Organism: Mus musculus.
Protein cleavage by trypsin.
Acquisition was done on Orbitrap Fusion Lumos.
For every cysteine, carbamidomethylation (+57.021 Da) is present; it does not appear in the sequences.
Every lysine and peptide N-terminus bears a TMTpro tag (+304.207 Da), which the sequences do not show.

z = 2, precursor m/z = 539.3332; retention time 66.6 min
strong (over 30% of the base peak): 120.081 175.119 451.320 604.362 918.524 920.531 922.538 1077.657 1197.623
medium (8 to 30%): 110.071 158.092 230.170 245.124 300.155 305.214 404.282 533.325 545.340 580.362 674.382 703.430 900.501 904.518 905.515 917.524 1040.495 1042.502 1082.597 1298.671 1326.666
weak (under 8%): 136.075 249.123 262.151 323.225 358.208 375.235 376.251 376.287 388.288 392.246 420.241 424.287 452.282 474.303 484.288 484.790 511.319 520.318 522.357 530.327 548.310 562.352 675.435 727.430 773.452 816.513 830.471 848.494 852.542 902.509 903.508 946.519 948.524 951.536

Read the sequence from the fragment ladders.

Precursor neutral mass is 1076.652 Da (m/z 539.3332, charge state 2+).

y ladder, read from the C-terminal end, beginning with water plus a proton (19.018):
y1 175.119: +156.101 = R
y2 262.151: +87.032 = S
y3 375.235: +113.084 = L/I
y4 474.303: +99.068 = V
y5 545.340: +71.037 = A
y6 674.382: +129.042 = E
Whole peptide (MH+) minus the last y ion: 403.28 = V with the terminal +304.21

b ions read from the N-terminal end; the starting point is a proton (1.007):
b1 404.282: +403.275 = V with the terminal +304.21
b2 533.325: +129.043 = E
b3 604.362: +71.037 = A
b4 703.430: +99.068 = V
b5 816.513: +113.083 = L/I
From the last b ion to the whole peptide (MH+, less water): 243.14 = perhaps R + S (order unknown)

The assignment is VEAVLSR, and calculation gives its mass as 1076.651 Da. The steps do not tell L from I, so the letters chosen there are not shown by the ladders.

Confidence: almost certain, 99%
Labelled peaks:
- 158.092: y1-NH3
- 175.119: y1
- 245.124: y2-NH3
- 262.151: y2
- 300.155: int EAV
- 305.214: whole tag
- 358.208: y3-NH3
- 375.235: y3
- 376.287: a1
- 404.282: b1
- 474.303: y4
- 530.327: parent-H2O^2
- 533.325: b2
- 545.340: y5
- 604.362: b3
- 674.382: y6
- 675.435: a4
- 703.430: b4
- 816.513: b5
- 1077.657: parent